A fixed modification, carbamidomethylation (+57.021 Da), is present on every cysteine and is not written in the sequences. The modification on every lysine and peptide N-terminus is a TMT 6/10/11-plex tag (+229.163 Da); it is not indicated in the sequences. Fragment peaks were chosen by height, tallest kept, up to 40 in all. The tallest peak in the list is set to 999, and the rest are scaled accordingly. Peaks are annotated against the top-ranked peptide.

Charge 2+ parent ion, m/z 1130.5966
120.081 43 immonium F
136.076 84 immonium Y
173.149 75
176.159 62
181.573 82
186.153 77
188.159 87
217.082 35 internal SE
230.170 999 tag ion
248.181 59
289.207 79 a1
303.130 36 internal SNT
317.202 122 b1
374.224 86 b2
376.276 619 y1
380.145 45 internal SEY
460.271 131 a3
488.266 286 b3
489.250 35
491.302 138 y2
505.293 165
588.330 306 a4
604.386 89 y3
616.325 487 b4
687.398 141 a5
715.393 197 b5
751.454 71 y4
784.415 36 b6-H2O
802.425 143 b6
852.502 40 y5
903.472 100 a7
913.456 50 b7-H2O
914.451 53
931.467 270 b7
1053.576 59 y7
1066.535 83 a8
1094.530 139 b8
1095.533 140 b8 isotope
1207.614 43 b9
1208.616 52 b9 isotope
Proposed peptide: SGNQVSEYISNTFLDK
Confidence: very strong
PTMs: only the fixed ones
Molecular formula: C94[13C]8H160N22[15N]2O33
Theoretical neutral mass: 2259.1789 Da
Precursor mass error: -0.1 ppm
Stretches of unproven order: S10-N11

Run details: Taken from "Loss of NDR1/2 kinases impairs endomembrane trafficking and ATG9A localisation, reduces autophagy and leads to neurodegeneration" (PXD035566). Sample source (organism): Mus musculus. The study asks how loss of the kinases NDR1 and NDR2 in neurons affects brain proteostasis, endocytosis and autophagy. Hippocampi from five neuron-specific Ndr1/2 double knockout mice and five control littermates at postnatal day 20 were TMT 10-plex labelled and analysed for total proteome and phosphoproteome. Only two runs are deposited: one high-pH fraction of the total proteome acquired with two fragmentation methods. Conditions of this sample: strain: C57BL/6J background; material: hippocampus; time: postnatal day 20; extract: total proteome (phospho-enrichment flow-through), high-pH reversed-phase fraction; tmt mix: 5 control and 5 Ndr1/2 double knockout hippocampi; fraction: high-pH fraction 4. Digestion: trypsin. Run on Orbitrap Eclipse, fragmented with HCD.